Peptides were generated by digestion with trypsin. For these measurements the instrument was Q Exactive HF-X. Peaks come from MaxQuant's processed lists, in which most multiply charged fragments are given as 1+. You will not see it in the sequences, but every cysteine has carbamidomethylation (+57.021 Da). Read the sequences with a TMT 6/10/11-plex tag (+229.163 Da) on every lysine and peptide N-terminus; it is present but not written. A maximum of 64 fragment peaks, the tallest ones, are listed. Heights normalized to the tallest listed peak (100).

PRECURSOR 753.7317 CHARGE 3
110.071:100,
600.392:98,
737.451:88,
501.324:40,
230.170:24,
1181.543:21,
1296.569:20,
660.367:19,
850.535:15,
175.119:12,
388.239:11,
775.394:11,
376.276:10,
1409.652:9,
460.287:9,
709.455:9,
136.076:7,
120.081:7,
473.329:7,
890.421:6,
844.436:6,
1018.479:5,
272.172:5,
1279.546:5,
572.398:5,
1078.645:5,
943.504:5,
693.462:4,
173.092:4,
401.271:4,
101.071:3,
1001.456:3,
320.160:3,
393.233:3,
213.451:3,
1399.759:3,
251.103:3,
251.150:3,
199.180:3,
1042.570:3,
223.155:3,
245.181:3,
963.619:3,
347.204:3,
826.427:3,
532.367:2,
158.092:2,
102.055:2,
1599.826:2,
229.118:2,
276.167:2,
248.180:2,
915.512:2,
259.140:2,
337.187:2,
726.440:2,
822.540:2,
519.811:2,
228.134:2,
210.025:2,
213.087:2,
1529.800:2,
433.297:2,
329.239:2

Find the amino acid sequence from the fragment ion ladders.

The precursor ion at m/z 753.7317 carries charge 3+, so its neutral mass is 2258.173 Da.

y-ion ladder, read starting at the C-terminus, from H2O plus a proton (19.018):
y1 175.119: +156.101 = R
y2 276.167: +101.048 = T
y3 347.204: +71.037 = A
y4 460.287: +113.083 = L/I
y6 660.367: +200.080 = a gap that fits A + E (order open)
y7 775.394: +115.027 = D
y8 890.421: +115.027 = D
y9 1018.479: +128.058 = Q
y10 1181.543: +163.064 = Y
y11 1296.569: +115.026 = maybe D
y12 1409.652: +113.083 = L/I
MH+ - last y ion: 849.53 = a gap, left open

b series, N-terminal residue first, counted from a proton (1.007):
b2 388.239: +387.232 = a gap that fits A + S, or G + T, after taking off the terminal +229.16 (order open)
b3 501.324: +113.085 = L/I
b4 600.392: +99.068 = V
b5 737.451: +137.059 = H
b6 850.535: +113.084 = L/I
b7 963.619: +113.084 = L/I
b8 1078.645: +115.026 = maybe D
b 1599.826: +521.181 = a gap, left open

Partial sequence: {387.232}LVHLL{115.026}YQDD{200.080}LATR. L stands for leucine or isoleucine, which have the same mass.

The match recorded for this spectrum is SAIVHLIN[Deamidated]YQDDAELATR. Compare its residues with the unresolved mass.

387.232: [TMT6plex]-SA, 387.232 by calculation
115.026: N[Deamidated], 115.027 by calculation
200.080: AE, 200.080 by calculation
Total: 2258.175 Da calculated, 2258.173 Da from the precursor.

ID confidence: almost certain
Assignments: Imm-Q 101.071 | Imm-E 102.055 | Imm-H 110.071 | Imm-Y 136.076 | y1-NH3 158.092 | int AT 173.092 | y1 175.119 | int HL-CO 223.155 | int IN[Deamidated] 229.118 | whole tag 230.170 | int HL 251.150 | y2-NH3 259.140 | y2 276.167 | y3 347.204 | b2 388.239 | y4 460.287 | a3 473.329 | b3 501.324 | a4 572.398 | b4 600.392 | y6 660.367 | a5 709.455 | b5 737.451 | y7 775.394 | a6 822.540 | b6 850.535 | y8 890.421 | b7 963.619 | y9-NH3 1001.456 | y9 1018.479 | b8 1078.645 | y10 1181.543 | y11-NH3 1279.546 | y11 1296.569 | y12 1409.652 | b12 1599.826